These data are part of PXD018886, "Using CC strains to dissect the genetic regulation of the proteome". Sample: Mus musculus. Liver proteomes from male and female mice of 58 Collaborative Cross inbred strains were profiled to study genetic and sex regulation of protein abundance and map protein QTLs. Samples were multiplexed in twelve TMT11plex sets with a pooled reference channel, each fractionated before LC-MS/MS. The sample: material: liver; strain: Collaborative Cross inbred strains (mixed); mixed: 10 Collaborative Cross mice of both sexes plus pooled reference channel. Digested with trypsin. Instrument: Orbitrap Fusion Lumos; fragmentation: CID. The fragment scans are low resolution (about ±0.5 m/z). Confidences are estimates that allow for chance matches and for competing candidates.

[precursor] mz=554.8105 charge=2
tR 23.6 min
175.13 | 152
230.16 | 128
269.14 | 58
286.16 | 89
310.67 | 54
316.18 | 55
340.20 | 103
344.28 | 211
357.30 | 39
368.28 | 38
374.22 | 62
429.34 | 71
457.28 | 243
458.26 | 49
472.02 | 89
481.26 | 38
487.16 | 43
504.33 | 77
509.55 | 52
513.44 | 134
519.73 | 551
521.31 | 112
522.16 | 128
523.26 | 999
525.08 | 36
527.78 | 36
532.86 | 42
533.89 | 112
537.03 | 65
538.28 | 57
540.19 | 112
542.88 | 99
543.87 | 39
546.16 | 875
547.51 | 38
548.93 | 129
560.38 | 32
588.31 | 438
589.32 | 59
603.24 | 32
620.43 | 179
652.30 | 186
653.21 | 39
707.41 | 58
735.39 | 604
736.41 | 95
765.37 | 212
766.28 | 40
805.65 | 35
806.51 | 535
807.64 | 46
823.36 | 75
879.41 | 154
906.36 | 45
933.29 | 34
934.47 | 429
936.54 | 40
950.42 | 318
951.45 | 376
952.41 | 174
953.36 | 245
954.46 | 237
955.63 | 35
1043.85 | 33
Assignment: (tmt)-NLMFAQR
Estimated confidence: very strong, 99%
PTMs: a TMT 6/10/11-plex tag on the N-terminus; Monoisotopic mass: 1107.6062 Da; Precursor error: +0.2 ppm; Share of listed intensity explained: 48%; Backbone bonds with an ion: 6 of 6; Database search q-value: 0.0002; From protein: Bile salt export pump (Abcb11, Q9QY30); Protein positions: 307-313; Neutral mass: 1107.606 Da
Labelled peaks: y1 = 175.13, y3 = 374.22, y4 = 521.31, y5 = 652.30, y6 = 765.37, b1 = 344.28, b2 = 457.28, b3 = 588.31, b4 = 735.39, b5 = 806.51, b6 = 934.47, y2-NH3 = 286.16, y4-NH3 = 504.33, a1 = 316.18, a2 = 429.34, a3 = 560.38, a4 = 707.41, precursor-H2O++ = 546.16, b2 isotope = 458.26, b3 isotope = 589.32, y5 isotope = 653.21, b4 isotope = 736.41, y6 isotope = 766.28, b5 isotope = 807.64